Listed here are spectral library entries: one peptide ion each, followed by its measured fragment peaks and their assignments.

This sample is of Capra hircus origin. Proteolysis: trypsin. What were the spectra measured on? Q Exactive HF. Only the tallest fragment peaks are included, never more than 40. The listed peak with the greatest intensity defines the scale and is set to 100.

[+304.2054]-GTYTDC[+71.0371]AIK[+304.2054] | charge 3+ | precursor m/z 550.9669
104.017 10
129.048 6
129.102 7
130.032 33
136.076 50 imm(Y)
141.092 11
143.102 9
145.101 8
147.059 46
147.109 20
149.116 6
185.056 8
201.179 20
203.184 31
205.190 13
219.190 18
221.194 23
223.201 7
286.104 16
305.208 11 cleaved tag
362.229 25 b_1
364.196 8
419.244 9
420.235 23
435.283 9 a_2
445.266 25 b_2-H2O
447.217 12
451.313 100 y_1
463.277 40 b_2
564.397 38 y_2
598.344 17 a_3
608.329 9 b_3-H2O
626.339 37 b_3
635.433 12 y_3
709.381 8 b_4-H2O
727.386 10 b_4
842.414 48 b_5
911.437 27
988.463 7 a_6
1016.460 8 b_6
Match confidence: 0.90

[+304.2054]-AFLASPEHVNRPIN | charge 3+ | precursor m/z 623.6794
110.071 100 imm(H)
139.087 8
141.093 13
145.100 12
147.109 12
153.107 8
159.105 8
163.112 8
165.118 8
175.119 7
201.183 24
203.183 18
205.190 9
209.140 11
219.192 15
221.196 11
223.201 10
227.409 8
227.438 8
305.210 10
343.198 10 y_3
376.246 69 b_1
425.241 13 y_7++
451.315 11
495.322 20 a_2
523.314 93 b_2
596.317 10 y_5-NH3
608.404 14 a_3
613.343 21 y_5
636.401 45 b_3
695.382 16 y_6-NH3
707.439 19 b_4
712.412 29 y_6
776.453 10 b_5-H2O
794.468 10 b_5
832.447 12 y_7-NH3
849.473 16 y_7
961.494 8 y_8-NH3
1020.572 8 b_7
1075.564 16 y_9
Match confidence: 0.99

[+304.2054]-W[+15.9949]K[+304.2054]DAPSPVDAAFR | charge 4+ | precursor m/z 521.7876
110.071 65
136.076 13
139.087 16
141.093 17
141.104 11
145.101 23
147.109 29
153.108 65
157.096 24
158.093 11 y_1-NH3
167.081 13
169.133 31
175.087 18
175.119 41 y_1
185.092 13
187.072 12
190.098 11
197.129 20
201.183 36
203.184 27
205.191 21
219.192 32
221.195 24
223.202 17
305.161 17 y_2-NH3
305.208 29
451.318 27
461.295 14 b_2-H2O++
464.260 51 y_4
507.291 14 b_1
508.339 24
518.801 11 b_3-H2O++
527.808 100 b_3++
548.336 11
563.323 36 b_4++
579.289 62 y_5
678.358 17 y_6
732.394 11
750.404 12
775.415 22 y_7
Match confidence: 0.90

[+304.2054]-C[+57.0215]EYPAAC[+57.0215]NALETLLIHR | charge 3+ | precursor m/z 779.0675
102.056 32 imm(E)
106.916 23
110.071 60 imm(H)
133.043 54 imm(C(cam))
133.628 20
136.076 100 imm(Y)
147.109 28
158.093 22 y_1-NH3
159.092 48
163.316 21
171.025 26
171.111 22
175.120 74 y_1
214.831 20
217.143 19
219.192 24
227.416 39
233.129 28
240.135 25 PAA internal
243.132 19 LE internal
275.082 28 C[+57.0215]N internal
295.153 22 y_2-NH3
312.177 44 y_2
346.641 20
376.811 20
408.668 23
425.260 24 y_3
451.316 27
465.242 37 b_1
594.279 83 b_2
596.279 25
752.476 33 y_6
757.347 80 b_3
816.234 21
881.526 36 y_7
882.510 45
996.477 30 b_6
997.487 38
1342.572 32
1355.400 25
Match confidence: 0.99